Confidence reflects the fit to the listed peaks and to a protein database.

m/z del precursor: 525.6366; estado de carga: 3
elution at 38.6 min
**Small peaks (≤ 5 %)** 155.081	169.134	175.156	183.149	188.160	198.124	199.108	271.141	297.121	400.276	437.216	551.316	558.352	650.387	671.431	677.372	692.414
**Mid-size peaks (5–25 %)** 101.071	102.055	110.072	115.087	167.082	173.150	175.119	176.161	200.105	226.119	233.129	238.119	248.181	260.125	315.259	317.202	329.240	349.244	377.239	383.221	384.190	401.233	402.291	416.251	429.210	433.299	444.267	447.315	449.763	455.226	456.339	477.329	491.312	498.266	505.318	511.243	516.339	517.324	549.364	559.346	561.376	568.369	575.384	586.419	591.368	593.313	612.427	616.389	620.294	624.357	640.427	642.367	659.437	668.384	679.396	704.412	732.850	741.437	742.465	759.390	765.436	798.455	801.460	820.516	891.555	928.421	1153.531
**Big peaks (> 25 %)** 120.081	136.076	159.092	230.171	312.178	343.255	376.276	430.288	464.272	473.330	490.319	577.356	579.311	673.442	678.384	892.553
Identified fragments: 159.092 imm. W, 230.171 whole tag, 329.240 b1, 376.276 y1, 433.299 y2, 444.267 b2, 490.319 y3, 591.368 y4, 624.357 b4-H2O, 642.367 b4, 741.437 b5, 798.455 b6
Possible peptides:
- (+229.16)-VDPTVGWTGGK(+229.16) (90%)
Modifications: a TMT 6/10/11-plex tag on the N-terminus and a TMT 6/10/11-plex tag on K11; Molecular formula: C66[13C]8H117N15[15N]2O20; Calculated mass: 1573.8870 Da; Error: +0.6 ppm; Intensity explained: 20%; Bond coverage: 9 of 10; Neutral mass: 1573.888 Da; Residues the ladder does not order: P3-T4

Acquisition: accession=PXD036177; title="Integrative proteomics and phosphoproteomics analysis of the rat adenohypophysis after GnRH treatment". Organism of origin: Rattus norvegicus. Sample conditions: material: adenohypophysis; multiplexed conditions: negative control and GnRH (gonadorelin) treated. Protease used: trypsin. Spectra from Q Exactive HF, fragmentation method HCD.